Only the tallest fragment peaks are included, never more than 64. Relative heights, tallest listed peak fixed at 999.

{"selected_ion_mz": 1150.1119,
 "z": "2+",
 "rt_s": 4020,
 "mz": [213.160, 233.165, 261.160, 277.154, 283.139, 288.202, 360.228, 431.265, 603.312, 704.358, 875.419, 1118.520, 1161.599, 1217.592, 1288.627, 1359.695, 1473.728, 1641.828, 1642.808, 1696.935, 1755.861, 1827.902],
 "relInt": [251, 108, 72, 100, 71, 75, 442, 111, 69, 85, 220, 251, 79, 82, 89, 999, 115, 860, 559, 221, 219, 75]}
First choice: LVFIANPANPTGTWLTGEEIR
Estimated confidence: 0.99
Calculated monoisotopic mass: 2298.2008 Da; Precursor error: +3.7 ppm; Explained intensity: 73%; Backbone bonds with an ion: 10 of 20; Protein: Histidinol-phosphate aminotransferase 1 (hisC1, Q9A671); Stretches of unproven order: L1-V2, I4-A5, P7-A8, P10-T11, G12-L15, G17-E19, I20-R21
Explained peaks: 213.160 b2, 233.165 internal-FI-CO, 261.160 internal-FI, 283.139 internal-ANP, 288.202 y2, 360.228 b3, 431.265 internal-VFIA, 603.312 y5, 704.358 y6, 1161.599 y10, 1359.695 y12, 1473.728 y13, 1641.828 y15, 1696.935 b16, 1755.861 y16
Probable second peptide in the scan: AAEPYGYFLAVGWPSGSDVASR, charge 2, m/z 1150.56; its peaks: 875.419 y9, 1118.520 y11, 1217.592 y12, 1288.627 y13

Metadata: The analysed material came from Caulobacter vibrioides. The sample: strain: NA1000 derivative; material: cells; extract: anti-FLAG co-immunoprecipitation after formaldehyde crosslinking. The peptides result from digestion with trypsin. Setup: Q Exactive Plus, HCD.